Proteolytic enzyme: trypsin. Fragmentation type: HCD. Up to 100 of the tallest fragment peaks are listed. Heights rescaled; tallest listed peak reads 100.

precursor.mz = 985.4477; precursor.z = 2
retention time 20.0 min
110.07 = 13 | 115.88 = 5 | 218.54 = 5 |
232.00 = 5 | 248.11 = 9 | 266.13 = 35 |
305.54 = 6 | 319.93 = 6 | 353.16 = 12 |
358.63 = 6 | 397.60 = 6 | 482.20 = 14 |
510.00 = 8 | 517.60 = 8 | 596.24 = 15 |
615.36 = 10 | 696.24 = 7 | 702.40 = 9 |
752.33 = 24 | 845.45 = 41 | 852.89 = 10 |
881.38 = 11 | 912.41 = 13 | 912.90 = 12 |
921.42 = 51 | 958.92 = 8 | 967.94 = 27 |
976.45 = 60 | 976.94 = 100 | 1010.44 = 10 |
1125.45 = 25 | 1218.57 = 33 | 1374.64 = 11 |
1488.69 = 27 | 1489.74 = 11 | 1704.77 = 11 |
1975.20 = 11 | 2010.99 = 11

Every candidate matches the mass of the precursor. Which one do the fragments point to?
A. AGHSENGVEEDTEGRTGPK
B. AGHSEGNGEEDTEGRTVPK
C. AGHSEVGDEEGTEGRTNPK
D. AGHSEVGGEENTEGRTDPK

Option A, AGHSENGVEEDTEGRTGPK. Matched ions (b and y): 15 for A, 7 for B, 8 for C and 7 for D.

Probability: 99%
Fragment matches: 110.07 = imm. H, 248.11 = b3-H2O, 266.13 = b3, 353.16 = b4, 482.20 = b5, 596.24 = b6, 615.36 = y6, 752.33 = b8, 845.45 = y8, 852.89 = y16 2+, 881.38 = b9, 912.41 = y17-H2O 2+, 912.90 = y17-NH3 2+, 921.42 = y17 2+, 976.45 = p-H2O 2+, 976.94 = p-NH3 2+, 1125.45 = b11, 1218.57 = y11, 1374.64 = y13, 1488.69 = y14, 1704.77 = y16